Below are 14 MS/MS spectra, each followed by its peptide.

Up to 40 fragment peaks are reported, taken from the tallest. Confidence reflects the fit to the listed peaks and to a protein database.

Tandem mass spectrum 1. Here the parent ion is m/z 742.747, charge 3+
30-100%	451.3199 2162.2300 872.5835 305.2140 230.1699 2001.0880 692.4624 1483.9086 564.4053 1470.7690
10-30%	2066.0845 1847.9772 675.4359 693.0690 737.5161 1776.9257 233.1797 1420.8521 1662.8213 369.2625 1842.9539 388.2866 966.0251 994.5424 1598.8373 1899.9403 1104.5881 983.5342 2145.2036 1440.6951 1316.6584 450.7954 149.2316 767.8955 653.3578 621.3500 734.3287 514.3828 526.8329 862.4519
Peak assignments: y1 +K(tmtpro) 451.3199, y2 +L 564.4053, y3 +Q 692.4624, b1 +(tmtpro)-K(tmtpro) 737.5161, b1^2 369.2625, b2^2 +Y 450.7954, b5^2 +M(ox)EE 653.3578, b7^2 +ND 767.8955, b8 +Q 1662.8213, y3-NH3 675.4359, b7-CH4SO 1470.7690, b8-CH4SO 1598.8373, a2 872.5835, intact tag 305.2140
Match: (tmtpro)-K(tmtpro)YM(ox)EENDQLK(tmtpro)
How sure: very strong, 99%
Molecular formula: C79[13C]21H163N17[15N]6O30S
Calculated monoisotopic mass: 2225.2184 Da
From protein: B-cell receptor-associated protein 31 (Bcap31, Q61335)
Observed mass: 2225.219 Da
Order not shown by the fragments: M3-E5, N6-D7

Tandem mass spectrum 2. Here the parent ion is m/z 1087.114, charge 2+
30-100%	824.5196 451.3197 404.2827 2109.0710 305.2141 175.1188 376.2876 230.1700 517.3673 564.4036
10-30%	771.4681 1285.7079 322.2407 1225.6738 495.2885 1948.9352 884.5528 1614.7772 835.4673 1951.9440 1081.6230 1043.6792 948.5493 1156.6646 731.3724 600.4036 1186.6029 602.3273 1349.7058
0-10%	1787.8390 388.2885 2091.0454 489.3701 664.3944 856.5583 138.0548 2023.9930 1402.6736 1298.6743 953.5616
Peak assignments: y1 +K(tmtpro) 451.3197, y2 +I 564.4036, y4 +PY 824.5196, y5 +E 953.5616, y7 +GA 1081.6230, y9 +GS 1225.6738, b1 +(tmtpro)-V 404.2827, b2 +L 517.3673, b5 +M(ox)GN 835.4673, b6 +I 948.5493, b11 1349.7058, b3-CH4SO 600.4036, b5-CH4SO 771.4681, b6-CH4SO 884.5528, b10-CH4SO 1156.6646, b11-CH4SO 1285.7079, a1 376.2876, a2 489.3701, intact tag 305.2141
Match: (tmtpro)-VLM(ox)GNIGSGAEPYIK(tmtpro)
How sure: very strong, 99%
Molecular formula: C85[13C]14H163N19[15N]4O28S
Calculated monoisotopic mass: 2172.2110 Da
From protein: Dedicator of cytokinesis protein 10 (Dock10, Q8BZN6)
Observed mass: 2172.213 Da
Order not shown by the fragments: M3-N5, G7-S8, G9-A10, P12-Y13

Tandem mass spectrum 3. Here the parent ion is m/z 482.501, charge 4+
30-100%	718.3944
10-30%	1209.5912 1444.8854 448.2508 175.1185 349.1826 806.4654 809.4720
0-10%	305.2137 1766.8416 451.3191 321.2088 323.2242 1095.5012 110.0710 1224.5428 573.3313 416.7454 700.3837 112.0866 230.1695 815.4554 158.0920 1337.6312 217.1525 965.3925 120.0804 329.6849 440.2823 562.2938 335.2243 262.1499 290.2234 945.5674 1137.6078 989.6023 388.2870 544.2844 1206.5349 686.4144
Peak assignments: y1 +R 175.1185, y2 +S 262.1499, y3 +S 349.1826, y4 +V 448.2508, y6 +NR 718.3944, y9 +LC[+45.9877]D 1095.5012, y10 +E 1224.5428, y11 +L 1337.6312, b4^2 416.7454, b5 +L 945.5674, b7 +C[+45.9877]D 1209.5912, y1-NH3 158.0920, y6-H2O 700.3837, y8-NH3 965.3925, y10-H2O 1206.5349, b2-NH3 573.3313, b3-NH3 686.4144, b4-NH3 815.4554, R-NH3 immonium 112.0866, intact tag 305.2137
Match: [+304.2071]-ERLELC[+45.9877]DNRVSSR
How sure: strong, 90%
From protein: Cytochrome b-c1 complex subunit 6, mitochondrial (Uqcrh, P99028)
Observed mass: 1925.975 Da

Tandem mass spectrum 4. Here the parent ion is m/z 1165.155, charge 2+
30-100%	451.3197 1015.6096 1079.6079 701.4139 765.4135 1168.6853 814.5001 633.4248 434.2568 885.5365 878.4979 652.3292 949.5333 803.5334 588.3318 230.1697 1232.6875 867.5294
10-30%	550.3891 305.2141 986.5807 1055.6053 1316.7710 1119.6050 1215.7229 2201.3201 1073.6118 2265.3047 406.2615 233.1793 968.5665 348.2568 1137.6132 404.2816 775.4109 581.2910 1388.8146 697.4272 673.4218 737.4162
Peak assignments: y1 +K(tmtpro) 451.3197, y2 +V 550.3891, y3 +M(ox) 697.4272, y5 +GI 867.5294, y7 +PD 1079.6079, b1 +(tmtpro)-E 434.2568, b2 +M(ox) 581.2910, b3 +A 652.3292, b4 +L 765.4135, b5 +L 878.4979, b6 +A 949.5333, b8 +TS 1137.6132, y3-CH4SO 633.4248, y5-CH4SO 803.5334, y7-CH4SO 1015.6096, y8-NH3^2 588.3318, y9-CH4SO 1215.7229, y10-CH4SO 1316.7710, b4-CH4SO 701.4139, b5-CH4SO 814.5001, b6-CH4SO 885.5365, b7-CH4SO 986.5807, b8-CH4SO 1073.6118, b8-H2O 1119.6050, b9-H2O 1232.6875, a1 406.2615, a4 737.4162, intact tag 305.2141
Match: (tmtpro)-EM(ox)ALLATSLPDGIM(ox)VK(tmtpro)
How sure: very strong, 99%
Molecular formula: C90[13C]14H179N19[15N]4O31S2
Calculated monoisotopic mass: 2328.2930 Da
From protein: (E3-independent) E2 ubiquitin-conjugating enzyme UBE2O (Ube2o, Q6ZPJ3)
Observed mass: 2328.295 Da
Order not shown by the fragments: T7-S8, P10-D11, G12-I13

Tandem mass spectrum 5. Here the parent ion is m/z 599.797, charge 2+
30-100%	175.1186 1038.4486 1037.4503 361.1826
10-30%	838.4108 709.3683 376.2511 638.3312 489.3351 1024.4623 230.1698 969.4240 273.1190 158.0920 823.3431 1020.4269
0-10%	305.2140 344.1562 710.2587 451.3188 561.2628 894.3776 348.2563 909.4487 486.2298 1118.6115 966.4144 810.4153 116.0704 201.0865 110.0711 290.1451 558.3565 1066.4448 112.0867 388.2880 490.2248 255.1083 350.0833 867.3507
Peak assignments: y1 +R 175.1186, y2 +D 290.1451, y3 +A 361.1826, y4 +E 490.2248, y5 +A 561.2628, y6 +C[+45.9877] 710.2587, y7 +L 823.3431, b1 +[+304.2071]-A 376.2511, b2 +L 489.3351, b3 +C[+45.9877] 638.3312, b4 +A 709.3683, b5 +E 838.4108, b6 +A 909.4487, y1-NH3 158.0920, y2-NH3 273.1190, y3-NH3 344.1562, a1 348.2563, a5 810.4153, int. AE 201.0865, int. C[+45.9877]AE 350.0833, R-NH3 immonium 112.0867, intact tag 305.2140
Match: [+304.2071]-ALC[+45.9877]AEADR
How sure: strong, 90%
From protein: Spectrin alpha chain, non-erythrocytic 1 (Sptan1, P16546)
Observed mass: 1197.579 Da

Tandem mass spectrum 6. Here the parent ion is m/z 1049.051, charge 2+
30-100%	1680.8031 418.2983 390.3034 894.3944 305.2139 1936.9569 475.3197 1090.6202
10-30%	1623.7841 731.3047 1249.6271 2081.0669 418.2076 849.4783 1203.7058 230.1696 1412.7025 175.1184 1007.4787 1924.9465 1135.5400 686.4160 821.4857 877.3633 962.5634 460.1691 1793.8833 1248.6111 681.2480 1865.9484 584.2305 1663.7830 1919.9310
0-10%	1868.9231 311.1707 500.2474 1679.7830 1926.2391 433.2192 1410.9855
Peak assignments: y1 +R 175.1184, y4 +C[+45.9877]PY 584.2305, y7 +PVN 894.3944, y8 +I 1007.4787, y9 +Q 1135.5400, y10 +L 1248.6111, b1 +[+304.2071]-L 418.2983, b2 +G 475.3197, b4 +PN 686.4160, b5 +Y 849.4783, b6 +L 962.5634, b7 +Q 1090.6202, b8 +I 1203.7058, y3-NH3 418.2076, y5-NH3 681.2480, y7-NH3 877.3633, a1 390.3034, a5 821.4857, int. PVN 311.1707, int. PVNC[+45.9877] 460.1691, intact tag 305.2139
Match: [+304.2071]-LGPNYLQIPVNC[+45.9877]PYR
How sure: strong, 90%
Observed mass: 2096.087 Da

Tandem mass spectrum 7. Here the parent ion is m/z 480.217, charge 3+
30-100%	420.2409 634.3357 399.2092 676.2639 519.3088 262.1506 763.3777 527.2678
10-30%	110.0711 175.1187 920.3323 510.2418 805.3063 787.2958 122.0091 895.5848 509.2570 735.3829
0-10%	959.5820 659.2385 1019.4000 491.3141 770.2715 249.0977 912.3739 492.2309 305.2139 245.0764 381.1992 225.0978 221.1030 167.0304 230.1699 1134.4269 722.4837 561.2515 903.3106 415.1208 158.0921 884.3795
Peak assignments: y1 +R 175.1187, y2 +S 262.1506, y3 +H 399.2092, y4 +Q 527.2678, y5 +C[+45.9877] 676.2639, y6 +E 805.3063, y7 +D 920.3323, y8 +V 1019.4000, b1 +[+304.2071]-D 420.2409, b2 +V 519.3088, b3 +D 634.3357, b4 +E 763.3777, b5 +C[+45.9877] 912.3739, y1-NH3 158.0921, y3-H2O 381.1992, y4-H2O 509.2570, y4-NH3 510.2418, y5-NH3 659.2385, y6-H2O 787.2958, y7-NH3 903.3106, a2 491.3141, a4 735.3829, a5 884.3795, int. HS 225.0978, int. DE 245.0764, int. C[+45.9877]QH 415.1208, H immonium 110.0711, intact tag 305.2139
Match: [+304.2071]-DVDEC[+45.9877]QHSR
How sure: strong, 90%
From protein: Nidogen-1 (Nid1, P10493)
Observed mass: 1437.629 Da

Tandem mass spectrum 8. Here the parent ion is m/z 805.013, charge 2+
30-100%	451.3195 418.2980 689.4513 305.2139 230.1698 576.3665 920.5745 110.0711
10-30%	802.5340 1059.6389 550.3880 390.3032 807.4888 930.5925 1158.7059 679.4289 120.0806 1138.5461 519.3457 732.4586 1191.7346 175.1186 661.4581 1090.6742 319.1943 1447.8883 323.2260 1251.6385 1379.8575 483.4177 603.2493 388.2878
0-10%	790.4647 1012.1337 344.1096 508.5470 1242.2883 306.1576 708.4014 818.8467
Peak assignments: y1 +K(tmtpro) 451.3195, y2 +V 550.3880, y3 +E 679.4289, y4 +Q 807.4888, y5 +L 920.5745, y7 +GI 1090.6742, y8 +T 1191.7346, b1 +(tmtpro)-L 418.2980, b2 +T 519.3457, b3 +G 576.3665, b4 +I 689.4513, b5 +L 802.5340, b6 +Q 930.5925, b7 +E 1059.6389, b8 +V 1158.7059, y4-NH3 790.4647, a1 390.3032, a4 661.4581, intact tag 305.2139
Match: (tmtpro)-LTGILQEVK(tmtpro)
How sure: very strong, 99%
Molecular formula: C61[13C]14H131N13[15N]4O20
Calculated monoisotopic mass: 1608.0107 Da
From protein: Kinesin-like protein KIF1C (Kif1c, O35071)
Observed mass: 1608.011 Da
Order not shown by the fragments: none

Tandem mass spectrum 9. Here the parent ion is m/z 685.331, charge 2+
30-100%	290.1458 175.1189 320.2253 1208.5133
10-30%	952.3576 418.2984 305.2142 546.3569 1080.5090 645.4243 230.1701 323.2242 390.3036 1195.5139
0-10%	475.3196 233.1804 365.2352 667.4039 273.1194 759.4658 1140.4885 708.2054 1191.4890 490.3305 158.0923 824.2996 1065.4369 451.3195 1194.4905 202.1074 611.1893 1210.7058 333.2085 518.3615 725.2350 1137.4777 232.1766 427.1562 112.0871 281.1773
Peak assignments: y1 +R 175.1189, y2 +D 290.1458, y5 +C[+45.9877]GD 611.1893, y6 +N 725.2350, y7 +V 824.2996, y9 +GA 952.3576, b1 +[+304.2071]-I 418.2984, b2 +G 475.3196, b3 +A 546.3569, b4 +V 645.4243, b5 +N 759.4658, b8 +C[+45.9877]GD 1080.5090, y1-NH3 158.0923, y2-NH3 273.1194, y6-NH3 708.2054, a1 390.3036, a3 518.3615, R-NH3 immonium 112.0871, intact tag 305.2142
Match: [+304.2071]-IGAVNC[+45.9877]GDDR
How sure: strong, 90%
From protein: DnaJ homolog subfamily C member 10 (Dnajc10, Q9DC23)
Observed mass: 1368.647 Da

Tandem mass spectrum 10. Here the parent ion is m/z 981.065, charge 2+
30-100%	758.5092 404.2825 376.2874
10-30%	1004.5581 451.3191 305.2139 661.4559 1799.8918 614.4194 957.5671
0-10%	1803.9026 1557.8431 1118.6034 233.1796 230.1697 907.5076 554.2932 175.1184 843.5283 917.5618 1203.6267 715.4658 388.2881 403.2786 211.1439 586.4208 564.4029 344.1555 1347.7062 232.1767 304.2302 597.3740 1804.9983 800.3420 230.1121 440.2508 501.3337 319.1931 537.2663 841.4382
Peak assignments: y1 +K[+304.2071] 451.3191, y2 +L 564.4029, y3 +P 661.4559, y4 +P 758.5092, y5 +C[+45.9877] 907.5076, y6 +P 1004.5581, y7 +N 1118.6034, y9 +TQ 1347.7062, y11 +PI 1557.8431, b1 +[+304.2071]-V 404.2825, b2 +P 501.3337, b3 +I 614.4194, b4 +T 715.4658, b5 +Q 843.5283, b6 +N 957.5671, b8 +PC[+45.9877] 1203.6267, a1 376.2874, a3 586.4208, int. PI 211.1439, int. TQ 230.1121, int. TQN 344.1555, int. PITQ 440.2508, int. PITQN 554.2932, intact tag 305.2139
Match: [+304.2071]-VPITQNPC[+45.9877]PPLK[+304.2071]
How sure: strong, 90%
Observed mass: 1960.115 Da

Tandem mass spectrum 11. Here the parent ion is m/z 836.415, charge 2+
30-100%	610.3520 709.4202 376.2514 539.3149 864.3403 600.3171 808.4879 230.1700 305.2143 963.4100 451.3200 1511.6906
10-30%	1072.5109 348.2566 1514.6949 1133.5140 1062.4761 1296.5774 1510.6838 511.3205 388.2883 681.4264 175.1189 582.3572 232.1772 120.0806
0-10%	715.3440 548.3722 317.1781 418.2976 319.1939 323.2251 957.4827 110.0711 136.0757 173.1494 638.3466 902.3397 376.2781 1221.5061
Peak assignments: y1 +K[+304.2071] 451.3200, y2 +C[+45.9877] 600.3171, y3 +D 715.3440, y4 +C[+45.9877] 864.3403, y5 +V 963.4100, y6 +V 1062.4761, y7 +A 1133.5140, y8 +Y 1296.5774, b1 +[+304.2071]-A 376.2514, b2 +Y 539.3149, b3 +A 610.3520, b4 +V 709.4202, b5 +V 808.4879, b6 +C[+45.9877] 957.4827, b7 +D 1072.5109, b8 +C[+45.9877] 1221.5061, a1 348.2566, a2 511.3205, a3 582.3572, a4 681.4264, Y immonium 136.0757, intact tag 305.2143
Match: [+304.2071]-AYAVVC[+45.9877]DC[+45.9877]K[+304.2071]
How sure: strong, 90%
From protein: Serine/threonine-protein kinase MRCK beta (Cdc42bpb, Q7TT50)
Observed mass: 1670.815 Da

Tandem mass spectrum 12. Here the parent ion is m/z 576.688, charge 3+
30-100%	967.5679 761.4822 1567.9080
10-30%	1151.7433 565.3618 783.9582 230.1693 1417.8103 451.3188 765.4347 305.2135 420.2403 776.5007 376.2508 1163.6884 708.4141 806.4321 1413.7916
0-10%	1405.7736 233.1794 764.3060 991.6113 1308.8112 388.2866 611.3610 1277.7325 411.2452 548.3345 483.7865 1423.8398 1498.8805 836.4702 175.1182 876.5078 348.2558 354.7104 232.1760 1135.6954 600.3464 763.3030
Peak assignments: y1 +K(tmtpro) 451.3188, y2 +N 565.3618, y4 +PV 761.4822, y5 +D 876.5078, y6 +K(tmtpro) 1308.8112, b1 +(tmtpro)-D 420.2403, b3 +K(tmtpro)D 967.5679, b5 +PV 1163.6884, b6 +N 1277.7325, y2-NH3 548.3345, a5 1135.6954, intact tag 305.2135
Match: (tmtpro)-DK(tmtpro)DPVNK(tmtpro)
How sure: very strong, 99%
Molecular formula: C58[13C]21H133N13[15N]6O22
Calculated monoisotopic mass: 1727.0399 Da
From protein: Small ribosomal subunit protein eS25 (Rps25, P62852)
Observed mass: 1727.042 Da
Order not shown by the fragments: P4-V5

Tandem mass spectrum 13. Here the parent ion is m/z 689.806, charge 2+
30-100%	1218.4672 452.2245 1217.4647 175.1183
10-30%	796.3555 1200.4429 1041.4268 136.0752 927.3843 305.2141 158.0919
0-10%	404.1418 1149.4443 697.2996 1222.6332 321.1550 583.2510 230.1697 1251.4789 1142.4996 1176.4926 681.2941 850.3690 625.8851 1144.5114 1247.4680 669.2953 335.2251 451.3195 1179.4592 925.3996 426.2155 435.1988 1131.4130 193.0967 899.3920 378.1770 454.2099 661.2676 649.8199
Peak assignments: y1 +R 175.1183, y4 +GGY 452.2245, y7 +NTE 796.3555, y8 +E 925.3996, b1 +[+304.2071]-C[+45.9877] 454.2099, b2 +E 583.2510, b3 +N 697.2996, b5 +TE 927.3843, b7 +GG 1041.4268, y1-NH3 158.0919, y2-NH3 321.1550, y3-NH3 378.1770, y4-NH3 435.1988, a1 426.2155, a3 669.2953, a5 899.3920, precursor-NH3^2 681.2941, Y immonium 136.0752, intact tag 305.2141
Match: [+304.2071]-C[+45.9877]ENTEGGYR
How sure: strong, 90%
From protein: Protein disulfide isomerase Creld1 (Creld1, Q91XD7)
Observed mass: 1377.597 Da

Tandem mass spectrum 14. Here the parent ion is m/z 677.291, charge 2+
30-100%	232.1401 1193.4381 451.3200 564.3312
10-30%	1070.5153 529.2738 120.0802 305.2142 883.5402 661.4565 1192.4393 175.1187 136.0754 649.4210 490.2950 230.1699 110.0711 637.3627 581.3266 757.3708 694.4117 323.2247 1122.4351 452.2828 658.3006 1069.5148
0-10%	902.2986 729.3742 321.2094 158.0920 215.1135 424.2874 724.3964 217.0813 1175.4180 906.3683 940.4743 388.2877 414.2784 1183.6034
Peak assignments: y1 +R 175.1187, y2 +G 232.1401, y8 902.2986, b1 +[+304.2071]-F 452.2828, b3 +C[+45.9877]G 658.3006, b4 +V 757.3708, b5 +C[+45.9877] 906.3683, b7 +TD 1122.4351, y1-NH3 158.0920, y2-NH3 215.1135, a1 424.2874, a4 729.3742, F immonium 120.0802, intact tag 305.2142
Match: [+304.2071]-FC[+45.9877]GVC[+45.9877]TDGR
How sure: strong, 90%
Observed mass: 1352.567 Da

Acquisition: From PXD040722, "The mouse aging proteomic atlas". Sample source (organism): Mus musculus. The protein sample was treated with trypsin for digestion. Tandem mass spectra were obtained on Orbitrap Fusion Lumos.